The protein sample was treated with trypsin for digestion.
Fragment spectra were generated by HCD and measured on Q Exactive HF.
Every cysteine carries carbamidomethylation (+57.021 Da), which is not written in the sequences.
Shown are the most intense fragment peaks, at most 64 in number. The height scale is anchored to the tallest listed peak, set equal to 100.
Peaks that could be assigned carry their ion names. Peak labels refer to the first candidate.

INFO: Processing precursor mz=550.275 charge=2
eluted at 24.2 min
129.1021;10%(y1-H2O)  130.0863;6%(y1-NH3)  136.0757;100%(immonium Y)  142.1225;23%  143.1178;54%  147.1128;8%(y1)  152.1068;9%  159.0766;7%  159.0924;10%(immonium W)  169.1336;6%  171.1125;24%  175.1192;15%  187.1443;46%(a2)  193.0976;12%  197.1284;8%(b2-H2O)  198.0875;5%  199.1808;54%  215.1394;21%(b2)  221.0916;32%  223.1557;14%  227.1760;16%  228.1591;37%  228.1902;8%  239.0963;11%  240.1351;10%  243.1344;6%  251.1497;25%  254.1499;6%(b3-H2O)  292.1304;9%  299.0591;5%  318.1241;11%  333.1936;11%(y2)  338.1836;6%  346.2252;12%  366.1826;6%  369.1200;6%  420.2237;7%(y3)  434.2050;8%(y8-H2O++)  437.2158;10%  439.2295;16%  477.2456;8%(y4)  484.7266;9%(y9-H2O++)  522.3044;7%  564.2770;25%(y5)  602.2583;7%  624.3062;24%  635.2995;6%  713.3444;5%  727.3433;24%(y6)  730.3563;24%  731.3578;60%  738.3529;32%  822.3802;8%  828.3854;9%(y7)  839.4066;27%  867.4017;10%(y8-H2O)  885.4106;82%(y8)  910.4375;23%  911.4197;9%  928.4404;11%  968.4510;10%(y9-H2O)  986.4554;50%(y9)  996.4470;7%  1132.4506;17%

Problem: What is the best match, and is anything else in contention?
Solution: LTGTYSGSWK (0.99)

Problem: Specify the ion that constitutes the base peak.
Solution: m/z 136.0757 is immonium Y: the immonium ion of tyrosine.